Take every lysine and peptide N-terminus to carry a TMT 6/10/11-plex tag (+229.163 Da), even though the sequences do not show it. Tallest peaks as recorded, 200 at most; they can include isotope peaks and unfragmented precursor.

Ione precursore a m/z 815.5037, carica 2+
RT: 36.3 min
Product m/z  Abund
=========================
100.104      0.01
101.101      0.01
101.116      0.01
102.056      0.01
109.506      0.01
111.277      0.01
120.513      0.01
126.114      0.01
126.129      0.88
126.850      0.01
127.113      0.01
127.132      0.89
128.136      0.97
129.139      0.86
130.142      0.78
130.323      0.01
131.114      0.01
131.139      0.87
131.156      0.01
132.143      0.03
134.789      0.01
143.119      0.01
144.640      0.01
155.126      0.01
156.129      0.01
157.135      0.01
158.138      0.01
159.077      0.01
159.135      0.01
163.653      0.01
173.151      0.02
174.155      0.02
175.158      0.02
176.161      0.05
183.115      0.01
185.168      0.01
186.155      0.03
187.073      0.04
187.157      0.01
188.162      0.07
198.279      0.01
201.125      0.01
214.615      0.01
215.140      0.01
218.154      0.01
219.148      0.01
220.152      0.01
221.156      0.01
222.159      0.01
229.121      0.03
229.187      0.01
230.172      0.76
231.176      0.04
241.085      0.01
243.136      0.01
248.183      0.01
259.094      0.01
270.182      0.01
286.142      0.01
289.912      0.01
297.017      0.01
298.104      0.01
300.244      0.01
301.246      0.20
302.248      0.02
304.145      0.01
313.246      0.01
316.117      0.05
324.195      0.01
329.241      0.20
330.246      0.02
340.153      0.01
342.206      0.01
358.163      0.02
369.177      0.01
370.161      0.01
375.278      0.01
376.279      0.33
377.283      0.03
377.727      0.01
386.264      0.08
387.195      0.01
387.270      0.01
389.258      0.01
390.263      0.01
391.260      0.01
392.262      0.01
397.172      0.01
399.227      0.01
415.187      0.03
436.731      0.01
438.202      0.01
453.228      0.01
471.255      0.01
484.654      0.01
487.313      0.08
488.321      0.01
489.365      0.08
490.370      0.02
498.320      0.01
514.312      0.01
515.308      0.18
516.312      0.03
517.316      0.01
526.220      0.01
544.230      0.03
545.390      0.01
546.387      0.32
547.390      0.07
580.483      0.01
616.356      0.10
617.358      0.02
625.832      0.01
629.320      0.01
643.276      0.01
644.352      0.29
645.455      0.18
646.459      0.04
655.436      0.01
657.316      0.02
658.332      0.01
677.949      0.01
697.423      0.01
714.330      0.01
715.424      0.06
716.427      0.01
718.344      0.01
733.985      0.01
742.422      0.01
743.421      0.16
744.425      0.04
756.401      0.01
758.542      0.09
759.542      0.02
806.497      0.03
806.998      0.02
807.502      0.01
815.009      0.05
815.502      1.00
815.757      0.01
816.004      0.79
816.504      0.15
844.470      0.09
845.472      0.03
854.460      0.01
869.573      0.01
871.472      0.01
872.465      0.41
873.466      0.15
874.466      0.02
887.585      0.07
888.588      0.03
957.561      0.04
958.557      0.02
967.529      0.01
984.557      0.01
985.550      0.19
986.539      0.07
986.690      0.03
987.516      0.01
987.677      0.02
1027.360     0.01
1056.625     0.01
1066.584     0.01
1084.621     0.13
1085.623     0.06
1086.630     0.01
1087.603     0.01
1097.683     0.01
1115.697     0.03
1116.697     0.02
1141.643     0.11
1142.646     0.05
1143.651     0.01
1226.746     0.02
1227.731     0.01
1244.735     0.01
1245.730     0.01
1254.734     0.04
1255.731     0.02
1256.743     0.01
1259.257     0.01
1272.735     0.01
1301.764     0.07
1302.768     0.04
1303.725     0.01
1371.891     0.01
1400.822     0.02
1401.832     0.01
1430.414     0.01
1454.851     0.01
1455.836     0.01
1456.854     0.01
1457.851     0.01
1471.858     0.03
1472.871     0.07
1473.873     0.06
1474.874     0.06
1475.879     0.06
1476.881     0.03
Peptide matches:
- VGEEVEIVGIK | high, 99%
Modified residues: only the fixed ones | Monoisotopic mass: 1628.9755 Da | Precursor error: +10.7 ppm | Share of listed intensity explained: 90% | Bond coverage: 10 of 10 | Order not shown by the fragments: none
Interpreted peaks: 376.279: y1 +K, 489.365: y2 +I, 546.387: y3 +G, 645.455: y4 +V, 758.542: y5 +I, 887.585: y6 +E, 1115.697: y8 +EV, 1244.735: y9 +E, 1301.764: y10 +G, 329.241: b1 +V, 386.264: b2 +G, 515.308: b3 +E, 644.352: b4 +E, 743.421: b5 +V, 872.465: b6 +E, 985.550: b7 +I, 1084.621: b8 +V, 1141.643: b9 +G, 1254.734: b10 +I, 869.573: y6-H2O, 1097.683: y8-H2O, 854.460: b6-H2O, 301.246: a1, 487.313: a3, 616.356: a4, 715.424: a5, 844.470: a6, 957.561: a7, 1056.625: a8, 806.497: prec-H2O++, 815.502: prec++, 159.077: int GE-CO, 187.073: int GE, 201.125: int EV-CO, 215.140: int EI-CO, 229.121: int EV, 241.085: int EE-H2O, 243.136: int EI, 259.094: int EE, 270.182: int IVG, 298.104: int GEE-H2O, 316.117: int GEE, 324.195: int VEI-H2O, 340.153: int EEV-H2O, 342.206: int VEI, 358.163: int EEV, 399.227: int EIVG, 415.187: int GEEV, 102.056: E immonium, 230.172: tag ion, 126.129: reporter, 127.132: reporter, 128.136: reporter, 129.139: reporter, 130.142: reporter, 131.139: reporter, 132.143: reporter 13C, 231.176: tag ion 13C, 302.248: a1 13C, 330.246: b1 13C, 377.283: y1 13C, 387.270: b2 13C, 488.321: a3 13C, 490.370: y2 13C, 516.312: b3 13C, 517.316: b3 13C2, 547.390: y3 13C, 617.358: a4 13C, 646.459: y4 13C, 716.427: a5 13C, 744.425: b5 13C, 759.542: y5 13C, 806.998: prec-H2O++ 13C, 807.502: prec-H2O++ 13C2, 816.004: prec++ 13C, 816.504: prec++ 13C2, 845.472: a6 13C, 873.466: b6 13C, 874.466: b6 13C2, 888.588: y6 13C, 958.557: a7 13C, 1085.623: b8 13C, 1086.630: b8 13C2, 1116.697: y8 13C, 1142.646: b9 13C, 1143.651: b9 13C2, 1245.730: y9 13C, 1255.731: b10 13C, 1256.743: b10 13C2, 1302.768: y10 13C

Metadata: TMT-labelled peptides; LC-MS/MS with Top10 HCD, isolation window 2, stepped collision energy 45, 60 min gradient. Proteolysis was carried out with trypsin. Acquired with HCD fragmentation.